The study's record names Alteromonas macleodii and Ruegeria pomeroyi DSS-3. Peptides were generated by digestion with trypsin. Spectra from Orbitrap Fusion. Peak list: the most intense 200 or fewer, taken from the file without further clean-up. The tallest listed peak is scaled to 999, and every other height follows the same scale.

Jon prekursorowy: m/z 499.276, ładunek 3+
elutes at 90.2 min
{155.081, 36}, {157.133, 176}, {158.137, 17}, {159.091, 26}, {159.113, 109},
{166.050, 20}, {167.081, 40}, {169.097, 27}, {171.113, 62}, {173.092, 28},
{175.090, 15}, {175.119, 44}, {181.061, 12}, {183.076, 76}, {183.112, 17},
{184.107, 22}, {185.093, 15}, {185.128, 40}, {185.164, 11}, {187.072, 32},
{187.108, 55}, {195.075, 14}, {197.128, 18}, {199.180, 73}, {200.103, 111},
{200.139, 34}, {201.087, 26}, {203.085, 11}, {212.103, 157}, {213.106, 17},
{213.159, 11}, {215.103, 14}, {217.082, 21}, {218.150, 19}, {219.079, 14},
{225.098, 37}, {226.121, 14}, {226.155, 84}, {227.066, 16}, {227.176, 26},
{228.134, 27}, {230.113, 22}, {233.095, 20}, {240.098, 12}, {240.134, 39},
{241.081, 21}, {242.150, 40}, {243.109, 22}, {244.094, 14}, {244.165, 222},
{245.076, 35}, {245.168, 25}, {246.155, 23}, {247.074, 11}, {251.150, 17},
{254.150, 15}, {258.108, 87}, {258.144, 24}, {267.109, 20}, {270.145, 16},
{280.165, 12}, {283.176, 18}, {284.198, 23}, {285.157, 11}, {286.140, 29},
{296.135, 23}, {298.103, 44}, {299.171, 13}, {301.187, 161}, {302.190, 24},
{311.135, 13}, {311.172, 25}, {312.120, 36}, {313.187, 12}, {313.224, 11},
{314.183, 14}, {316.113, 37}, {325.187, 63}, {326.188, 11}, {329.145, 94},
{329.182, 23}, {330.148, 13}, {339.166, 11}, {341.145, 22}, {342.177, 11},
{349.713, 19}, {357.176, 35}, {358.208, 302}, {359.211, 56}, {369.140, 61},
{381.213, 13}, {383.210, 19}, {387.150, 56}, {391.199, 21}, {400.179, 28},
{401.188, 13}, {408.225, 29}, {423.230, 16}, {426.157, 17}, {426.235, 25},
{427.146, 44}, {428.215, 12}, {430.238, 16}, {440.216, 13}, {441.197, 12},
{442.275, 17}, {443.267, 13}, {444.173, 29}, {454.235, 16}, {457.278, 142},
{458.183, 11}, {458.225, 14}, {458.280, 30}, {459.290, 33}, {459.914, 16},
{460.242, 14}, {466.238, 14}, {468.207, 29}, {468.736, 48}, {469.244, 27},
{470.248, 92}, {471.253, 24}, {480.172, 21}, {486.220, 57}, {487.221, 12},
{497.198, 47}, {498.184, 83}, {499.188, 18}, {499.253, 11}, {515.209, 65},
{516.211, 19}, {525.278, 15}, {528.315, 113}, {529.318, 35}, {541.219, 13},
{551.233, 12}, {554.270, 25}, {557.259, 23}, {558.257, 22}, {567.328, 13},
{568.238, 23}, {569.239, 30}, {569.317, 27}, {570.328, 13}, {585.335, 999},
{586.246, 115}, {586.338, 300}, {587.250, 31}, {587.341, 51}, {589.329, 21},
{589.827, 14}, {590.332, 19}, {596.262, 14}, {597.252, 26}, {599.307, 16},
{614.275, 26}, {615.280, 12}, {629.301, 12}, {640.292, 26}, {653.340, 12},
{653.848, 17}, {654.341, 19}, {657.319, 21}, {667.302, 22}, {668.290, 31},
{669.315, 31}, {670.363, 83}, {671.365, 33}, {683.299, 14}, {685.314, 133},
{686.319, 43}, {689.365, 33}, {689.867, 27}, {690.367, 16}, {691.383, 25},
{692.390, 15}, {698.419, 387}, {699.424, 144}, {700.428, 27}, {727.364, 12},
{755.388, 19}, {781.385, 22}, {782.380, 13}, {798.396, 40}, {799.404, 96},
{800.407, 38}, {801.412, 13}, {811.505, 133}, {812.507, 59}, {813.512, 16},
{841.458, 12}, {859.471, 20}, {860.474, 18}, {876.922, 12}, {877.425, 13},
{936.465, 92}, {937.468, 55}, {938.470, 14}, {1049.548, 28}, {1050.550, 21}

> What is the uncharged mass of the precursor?
1494.806 Da, where the mass equals 3 times (m/z − 1.00728).

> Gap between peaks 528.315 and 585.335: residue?
The spacing of 57.020 matches glycine (G), whose residue mass is 57.021.

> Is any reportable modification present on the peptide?
No.

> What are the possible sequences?
AQEADAVLLGAVGGPK - firm, 99%

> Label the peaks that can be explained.
int(GP) at 155.081, int(AV) at 171.113, int(EA-CO) at 173.092, b2-NH3 at 183.076, int(VL-CO) at 185.164, int(AD) at 187.072, int(LL-CO) at 199.180, b2 at 200.103, int(EA) at 201.087, int(GGP) at 212.103, int(GGP) isotope at 213.106, int(VL) at 213.159, y2-H2O at 226.155, int(LL) at 227.176, int(GAV) at 228.134, int(QE-CO) at 230.113, int(QE-H2O) at 240.098, int(LGA) at 242.150, y2 at 244.165, y2 isotope at 245.168, int(QE) at 258.108, y3-H2O at 283.176, int(AVL) at 284.198, int(GAVG) at 285.157, int(DAV) at 286.140, int(EAD-H2O) at 298.103, y3 at 301.187, y3 isotope at 302.190, b3-H2O at 311.135, int(VGGP) at 311.172, b3-NH3 at 312.120, int(EAD) at 316.113, b3 at 329.145, b3 isotope at 330.148, y8^2+ at 349.713, int(ADAV) at 357.176, y4 at 358.208, y4 isotope at 359.211, int(EADA) at 387.150, b4 at 400.179, int(QEAD) at 444.173, y5 at 457.278, y5 isotope at 458.280, b5-H2O at 497.198, b5 at 515.209, b5 isotope at 516.211, y6 at 528.315, y6 isotope at 529.318, b6-H2O at 568.238, y7 at 585.335, b6 at 586.246, y7 isotope at 586.338, b6 isotope at 587.250, y7 2nd isotope at 587.341, a7 at 657.319, b7-H2O at 667.302, b7-NH3 at 668.290, b7 at 685.314, b7 isotope at 686.319, y8 at 698.419, y8 isotope at 699.424, y8 2nd isotope at 700.428, b8 at 798.396, y9 at 811.505, y9 isotope at 812.507, y9 2nd isotope at 813.512
Likely co-fragmented peptide: AIPNLTQDEMAEKIHETVSHAR (5+, m/z 498.85): y1 at 175.119, b2 at 185.128, y2 at 246.155, y4 at 470.248, y5 at 569.317, y6 at 670.363, y7 at 799.404, y8 at 936.465, y9 at 1049.548